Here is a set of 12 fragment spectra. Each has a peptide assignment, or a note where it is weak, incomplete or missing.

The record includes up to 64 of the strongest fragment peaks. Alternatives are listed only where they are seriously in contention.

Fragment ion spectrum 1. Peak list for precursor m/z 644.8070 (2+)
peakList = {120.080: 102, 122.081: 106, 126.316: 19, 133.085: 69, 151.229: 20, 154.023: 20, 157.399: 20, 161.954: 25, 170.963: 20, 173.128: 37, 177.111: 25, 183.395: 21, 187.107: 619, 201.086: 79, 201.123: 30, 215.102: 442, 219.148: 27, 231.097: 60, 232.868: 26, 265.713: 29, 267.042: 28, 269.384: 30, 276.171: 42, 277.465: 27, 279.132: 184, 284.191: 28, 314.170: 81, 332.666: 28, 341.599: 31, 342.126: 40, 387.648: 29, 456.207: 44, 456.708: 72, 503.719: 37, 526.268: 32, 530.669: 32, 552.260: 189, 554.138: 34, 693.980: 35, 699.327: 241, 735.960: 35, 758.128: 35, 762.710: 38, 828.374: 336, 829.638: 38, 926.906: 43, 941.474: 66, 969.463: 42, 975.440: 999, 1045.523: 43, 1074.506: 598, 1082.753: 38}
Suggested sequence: DVVFEFPITEA, carrying a sodium ion in place of a proton (+21.982 Da) at an undetermined site, 0.90
Ion assignments: 120.080: imm(F) | 187.107: a2 | 215.102: b2 | 314.170: b3 | 342.126: y3 | 552.260: y5 | 699.327: y6 | 828.374: y7 | 975.440: y8 | 1074.506: y9

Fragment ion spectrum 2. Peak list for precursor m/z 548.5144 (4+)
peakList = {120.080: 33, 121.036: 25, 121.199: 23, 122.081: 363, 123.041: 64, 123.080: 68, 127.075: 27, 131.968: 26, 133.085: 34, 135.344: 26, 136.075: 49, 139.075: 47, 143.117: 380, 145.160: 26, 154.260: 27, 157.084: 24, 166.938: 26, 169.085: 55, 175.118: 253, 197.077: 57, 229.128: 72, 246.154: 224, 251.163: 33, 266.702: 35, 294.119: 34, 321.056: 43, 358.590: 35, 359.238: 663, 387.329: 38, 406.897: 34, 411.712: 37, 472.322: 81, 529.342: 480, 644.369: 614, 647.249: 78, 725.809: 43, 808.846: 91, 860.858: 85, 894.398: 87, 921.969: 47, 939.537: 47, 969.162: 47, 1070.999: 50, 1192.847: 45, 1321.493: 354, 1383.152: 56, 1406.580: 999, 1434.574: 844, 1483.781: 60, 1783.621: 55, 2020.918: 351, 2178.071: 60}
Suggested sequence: GINEDGINYYSGLIDGLIAR with a calcium ion in place of two protons (+37.947 Da) (unlocalised), 0.40
Ion assignments: 136.075: imm(Y) | 143.117: a2 | 175.118: y1 | 229.128: y2-NH3 | 246.154: y2 | 359.238: y3 | 472.322: y4 | 529.342: y5 | 644.369: y6 | 1321.493: b12 | 1406.580: a13 | 1434.574: b13 | 2020.918: y18

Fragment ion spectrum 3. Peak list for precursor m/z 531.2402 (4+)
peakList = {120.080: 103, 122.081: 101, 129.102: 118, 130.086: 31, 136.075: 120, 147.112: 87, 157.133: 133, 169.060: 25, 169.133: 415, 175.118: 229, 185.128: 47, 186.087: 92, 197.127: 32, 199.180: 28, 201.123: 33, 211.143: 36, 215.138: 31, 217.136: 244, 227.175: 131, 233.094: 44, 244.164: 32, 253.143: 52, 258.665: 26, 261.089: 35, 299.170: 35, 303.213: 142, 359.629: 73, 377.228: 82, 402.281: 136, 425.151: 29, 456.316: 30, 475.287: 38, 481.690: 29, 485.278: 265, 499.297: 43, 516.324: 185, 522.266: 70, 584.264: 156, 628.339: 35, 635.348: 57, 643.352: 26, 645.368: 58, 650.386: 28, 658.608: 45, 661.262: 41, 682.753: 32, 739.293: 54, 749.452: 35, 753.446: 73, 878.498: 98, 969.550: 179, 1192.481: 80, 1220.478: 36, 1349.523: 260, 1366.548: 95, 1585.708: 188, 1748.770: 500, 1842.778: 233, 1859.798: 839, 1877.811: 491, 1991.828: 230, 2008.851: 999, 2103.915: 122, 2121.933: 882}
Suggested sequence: LMEYGNMLVMEQENVKR plus a calcium ion in place of two protons (+37.947 Da), site not determined, 0.90
Ion assignments: 136.075: imm(Y) | 175.118: y1 | 217.136: a2 | 233.094: int ME-CO | 258.665: y4 2+ | 261.089: int ME | 303.213: y2 | 402.281: y3 | 499.297: y4-NH3 | 516.324: y4 | 628.339: y5-NH3 | 645.368: y5 | 1349.523: b11 | 1585.708: y13 | 1748.770: y14 | 1859.798: y15-H2O | 1877.811: y15 | 1991.828: y16-NH3 | 2008.851: y16 | 2121.933: precursor

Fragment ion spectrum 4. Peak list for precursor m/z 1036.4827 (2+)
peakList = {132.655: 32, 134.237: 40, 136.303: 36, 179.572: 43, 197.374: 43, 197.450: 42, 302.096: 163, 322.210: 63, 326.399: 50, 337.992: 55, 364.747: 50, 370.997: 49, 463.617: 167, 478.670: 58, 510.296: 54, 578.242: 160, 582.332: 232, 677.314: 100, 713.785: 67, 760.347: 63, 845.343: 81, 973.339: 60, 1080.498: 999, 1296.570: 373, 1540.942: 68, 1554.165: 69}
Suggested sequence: DGEIYVVTDPGNDDPVNPR, 0.90
Modified residues: none; Elemental formula: C88H134N24O34; Precursor error: +0.7 ppm
Ion assignments: 302.096: b3 | 578.242: b5 | 582.332: y5 | 677.314: b6 | 1080.498: y10 | 1296.570: y12

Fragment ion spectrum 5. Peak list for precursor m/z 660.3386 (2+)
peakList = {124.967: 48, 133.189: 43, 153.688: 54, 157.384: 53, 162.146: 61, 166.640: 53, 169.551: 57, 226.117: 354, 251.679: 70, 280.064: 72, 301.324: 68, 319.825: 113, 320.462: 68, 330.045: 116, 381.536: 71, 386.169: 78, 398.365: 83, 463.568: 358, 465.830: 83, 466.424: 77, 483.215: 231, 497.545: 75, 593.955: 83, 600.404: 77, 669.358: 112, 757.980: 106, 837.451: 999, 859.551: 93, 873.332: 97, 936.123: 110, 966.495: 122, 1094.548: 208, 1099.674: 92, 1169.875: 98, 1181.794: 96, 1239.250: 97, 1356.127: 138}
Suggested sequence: PQQEPAPSNPVR, 0.90
Modified residues: none; Elemental formula: C56H90N18O19; Precursor error: -0.2 ppm
Ion assignments: 226.117: b2 | 483.215: b4 | 669.358: y6 | 837.451: y8 | 966.495: y9 | 1094.548: y10

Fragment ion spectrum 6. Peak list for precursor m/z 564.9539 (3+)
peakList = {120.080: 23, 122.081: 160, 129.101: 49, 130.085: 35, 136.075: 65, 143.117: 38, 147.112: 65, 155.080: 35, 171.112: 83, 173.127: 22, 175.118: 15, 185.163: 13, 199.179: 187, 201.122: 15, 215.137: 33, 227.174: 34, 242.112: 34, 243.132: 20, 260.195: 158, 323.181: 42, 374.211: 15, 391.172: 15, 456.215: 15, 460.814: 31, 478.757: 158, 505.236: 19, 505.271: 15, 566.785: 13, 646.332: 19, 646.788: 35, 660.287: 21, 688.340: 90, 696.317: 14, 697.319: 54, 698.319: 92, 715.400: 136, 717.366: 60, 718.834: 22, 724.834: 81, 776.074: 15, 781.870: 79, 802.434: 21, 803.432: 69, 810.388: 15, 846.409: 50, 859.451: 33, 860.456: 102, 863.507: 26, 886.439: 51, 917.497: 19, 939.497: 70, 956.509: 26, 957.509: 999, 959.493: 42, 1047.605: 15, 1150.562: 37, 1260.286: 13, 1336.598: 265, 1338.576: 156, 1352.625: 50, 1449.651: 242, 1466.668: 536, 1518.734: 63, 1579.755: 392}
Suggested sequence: IINSDEVQSVVNPIK + a calcium ion in place of two protons (+37.947 Da) (site open), 0.90
Ion assignments: 129.101: y1-H2O | 130.085: y1-NH3 | 147.112: y1 | 199.179: a2 | 227.174: b2 | 260.195: y2 | 566.785: y10-H2O 2+ | 724.834: y13-H2O 2+ | 781.870: y14-NH3 2+ | 1150.562: y10 | 1336.598: b12 | 1352.625: y12 | 1449.651: y13-NH3 | 1466.668: y13 | 1579.755: y14

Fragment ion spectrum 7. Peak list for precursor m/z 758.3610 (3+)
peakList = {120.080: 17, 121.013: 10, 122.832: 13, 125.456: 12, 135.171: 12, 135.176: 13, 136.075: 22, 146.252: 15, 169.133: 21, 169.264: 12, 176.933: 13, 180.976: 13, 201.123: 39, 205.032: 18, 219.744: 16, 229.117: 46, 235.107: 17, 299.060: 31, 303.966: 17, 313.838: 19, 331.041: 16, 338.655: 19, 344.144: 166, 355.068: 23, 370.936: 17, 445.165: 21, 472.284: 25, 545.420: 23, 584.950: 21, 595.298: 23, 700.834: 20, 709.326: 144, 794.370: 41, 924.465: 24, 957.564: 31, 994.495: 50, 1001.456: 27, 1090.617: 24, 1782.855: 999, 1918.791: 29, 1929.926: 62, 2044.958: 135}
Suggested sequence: LDDFPVADGVEVATIDSFQGR, carrying a sodium ion in place of a proton (+21.982 Da) at an undetermined site, 0.40
Ion assignments: 120.080: imm(F) | 201.123: a2 | 229.117: b2 | 235.107: int SF | 344.144: b3 | 700.834: y13 2+ | 709.326: y6 | 994.495: y9 | 1782.855: y17 | 1929.926: y18 | 2044.958: y19

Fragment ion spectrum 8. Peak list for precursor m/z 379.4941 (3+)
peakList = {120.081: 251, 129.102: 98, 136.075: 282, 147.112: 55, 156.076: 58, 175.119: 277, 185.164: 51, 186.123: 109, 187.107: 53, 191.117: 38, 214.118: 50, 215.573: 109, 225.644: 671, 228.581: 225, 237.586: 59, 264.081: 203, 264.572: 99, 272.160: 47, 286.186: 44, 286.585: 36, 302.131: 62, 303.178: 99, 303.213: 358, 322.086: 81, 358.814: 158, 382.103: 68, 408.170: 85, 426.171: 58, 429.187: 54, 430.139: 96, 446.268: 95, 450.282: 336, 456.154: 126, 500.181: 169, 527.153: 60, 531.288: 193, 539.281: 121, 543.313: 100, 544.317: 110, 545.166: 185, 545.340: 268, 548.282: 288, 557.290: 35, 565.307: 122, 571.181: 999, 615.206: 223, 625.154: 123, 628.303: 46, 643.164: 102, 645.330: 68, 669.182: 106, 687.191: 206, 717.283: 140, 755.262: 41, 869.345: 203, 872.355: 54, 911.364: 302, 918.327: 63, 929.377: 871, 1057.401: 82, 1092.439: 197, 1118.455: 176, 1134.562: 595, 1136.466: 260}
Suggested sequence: YGTPDDFKR plus a calcium ion in place of two protons (+37.947 Da), site not determined, 0.90
Ion assignments: 120.081: imm(F) | 136.075: imm(Y) | 175.119: y1 | 225.644: y3 2+ | 286.186: y2-NH3 | 303.213: y2 | 408.170: y6 2+ | 450.282: y3 | 548.282: y4-NH3 | 565.307: y4 | 669.182: b6-H2O | 687.191: b6 | 1136.466: precursor

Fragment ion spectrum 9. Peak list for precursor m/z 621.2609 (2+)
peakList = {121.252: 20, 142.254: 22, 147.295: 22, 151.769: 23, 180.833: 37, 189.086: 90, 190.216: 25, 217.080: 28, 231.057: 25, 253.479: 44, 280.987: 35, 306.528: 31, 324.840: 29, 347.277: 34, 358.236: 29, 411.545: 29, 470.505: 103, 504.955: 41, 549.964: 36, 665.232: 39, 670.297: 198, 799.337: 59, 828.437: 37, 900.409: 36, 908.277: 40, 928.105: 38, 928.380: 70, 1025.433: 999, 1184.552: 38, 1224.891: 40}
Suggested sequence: unassigned

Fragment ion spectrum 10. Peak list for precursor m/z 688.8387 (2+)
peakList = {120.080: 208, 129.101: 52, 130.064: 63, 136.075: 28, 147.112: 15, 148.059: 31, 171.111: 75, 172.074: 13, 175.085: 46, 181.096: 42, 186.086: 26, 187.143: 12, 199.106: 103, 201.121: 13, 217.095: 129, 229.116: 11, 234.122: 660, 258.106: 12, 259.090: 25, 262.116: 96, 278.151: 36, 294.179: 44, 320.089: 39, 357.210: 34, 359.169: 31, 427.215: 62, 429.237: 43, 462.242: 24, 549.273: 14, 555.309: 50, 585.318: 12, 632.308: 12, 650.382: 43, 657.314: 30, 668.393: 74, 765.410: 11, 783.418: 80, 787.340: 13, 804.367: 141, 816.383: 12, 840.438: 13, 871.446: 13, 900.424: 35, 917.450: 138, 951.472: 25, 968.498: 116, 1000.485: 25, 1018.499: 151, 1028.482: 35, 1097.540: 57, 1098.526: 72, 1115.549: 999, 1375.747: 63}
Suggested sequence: NFPTIDKLDGQE, 0.90
Modified residues: none; Elemental formula: C60H93N15O22; Precursor error: +0.6 ppm
Ion assignments: 120.080: imm(F) | 148.059: y1 | 171.111: int PT-CO | 181.096: int PT-H2O | 186.086: int GQ | 199.106: int PT | 201.121: int ID-CO | 229.116: int ID | 234.122: a2 | 258.106: y2-H2O | 259.090: y2-NH3 | 262.116: b2 | 357.210: int IDK | 359.169: b3 | 427.215: int PTID | 549.273: y10-H2O 2+ | 555.309: int PTIDK | 668.393: int PTIDKL | 787.340: y7-NH3 | 804.367: y7 | 900.424: y8-NH3 | 917.450: y8 | 1000.485: y9-H2O | 1018.499: y9 | 1097.540: y10-H2O | 1098.526: y10-NH3 | 1115.549: y10

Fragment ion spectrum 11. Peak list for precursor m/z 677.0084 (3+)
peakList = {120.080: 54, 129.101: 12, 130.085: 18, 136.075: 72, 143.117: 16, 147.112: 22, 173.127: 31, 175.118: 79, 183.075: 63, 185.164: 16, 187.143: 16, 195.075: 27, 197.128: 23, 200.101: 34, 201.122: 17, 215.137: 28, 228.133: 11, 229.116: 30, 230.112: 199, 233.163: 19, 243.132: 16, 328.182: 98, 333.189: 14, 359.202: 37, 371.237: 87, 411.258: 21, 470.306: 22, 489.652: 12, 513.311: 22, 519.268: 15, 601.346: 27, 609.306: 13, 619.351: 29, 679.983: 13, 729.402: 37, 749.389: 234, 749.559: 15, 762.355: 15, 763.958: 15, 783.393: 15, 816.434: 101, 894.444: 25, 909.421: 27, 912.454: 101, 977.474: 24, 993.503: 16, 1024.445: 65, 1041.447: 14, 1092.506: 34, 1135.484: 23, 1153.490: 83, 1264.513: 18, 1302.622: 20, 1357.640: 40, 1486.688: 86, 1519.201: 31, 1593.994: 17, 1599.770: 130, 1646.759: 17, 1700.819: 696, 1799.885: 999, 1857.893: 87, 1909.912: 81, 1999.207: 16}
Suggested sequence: TQVTIEYINESGAMVPVR + a sodium ion in place of a proton (+21.982 Da) (site open), 0.90
Ion assignments: 136.075: imm(Y) | 173.127: int VT-CO | 175.118: y1 | 187.143: int TI-CO | 197.128: int VP | 201.122: int VT | 215.137: int TI | 228.133: int QV | 230.112: b2 | 243.132: int IE | 328.182: y6-NH3 2+ | 371.237: y3 | 470.306: y4 | 601.346: y5 | 729.402: y7 | 816.434: y8 | 1486.688: y13 | 1599.770: y14 | 1700.819: y15 | 1799.885: y16

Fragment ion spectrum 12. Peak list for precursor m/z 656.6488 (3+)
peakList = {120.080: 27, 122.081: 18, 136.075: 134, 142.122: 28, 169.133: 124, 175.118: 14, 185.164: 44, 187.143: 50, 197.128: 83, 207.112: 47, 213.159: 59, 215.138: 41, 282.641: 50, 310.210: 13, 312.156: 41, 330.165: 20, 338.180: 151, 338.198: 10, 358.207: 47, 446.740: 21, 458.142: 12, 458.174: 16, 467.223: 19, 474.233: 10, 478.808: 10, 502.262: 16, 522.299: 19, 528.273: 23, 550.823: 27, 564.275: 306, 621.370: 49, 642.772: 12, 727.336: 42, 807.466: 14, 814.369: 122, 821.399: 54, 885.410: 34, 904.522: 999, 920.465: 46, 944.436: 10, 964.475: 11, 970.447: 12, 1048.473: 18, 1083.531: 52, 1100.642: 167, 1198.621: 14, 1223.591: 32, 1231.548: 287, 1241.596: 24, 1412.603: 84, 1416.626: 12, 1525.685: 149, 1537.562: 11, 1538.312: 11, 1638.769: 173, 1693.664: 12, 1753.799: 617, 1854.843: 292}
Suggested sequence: LTDLLQDVYASYPEYR + a sodium ion in place of a proton (+21.982 Da) (site open), 0.90
Ion assignments: 136.075: imm(Y) | 175.118: y1 | 187.143: a2 | 197.128: b2-H2O | 215.138: b2 | 282.641: y4 2+ | 312.156: b3-H2O | 330.165: b3 | 338.180: y2 | 467.223: y3 | 564.275: y4 | 642.772: y10 2+ | 727.336: y5 | 814.369: y6 | 821.399: b7 | 885.410: y7 | 920.465: b8 | 1048.473: y8 | 1083.531: b9 | 1223.591: b11-H2O | 1241.596: b11 | 1412.603: y11 | 1525.685: y12 | 1638.769: y13 | 1753.799: y14 | 1854.843: y15

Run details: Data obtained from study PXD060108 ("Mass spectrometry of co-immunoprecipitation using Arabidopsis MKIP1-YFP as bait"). organism=Arabidopsis thaliana. Co-immunoprecipitation with anti-YFP beads coupled to shotgun proteomics was used to identify proteins bound to the plastid protein MKIP1 in Arabidopsis lines expressing MKIP1-YFP, with untransformed wild-type (Col-0) plants as controls. Three independent experiments with multiple replicate plants were analysed separately. Cleaved with trypsin. What were the spectra measured on? Q Exactive. These are deconvoluted peaks, so an ion of higher charge, the precursor included, can appear at its 1+ m/z.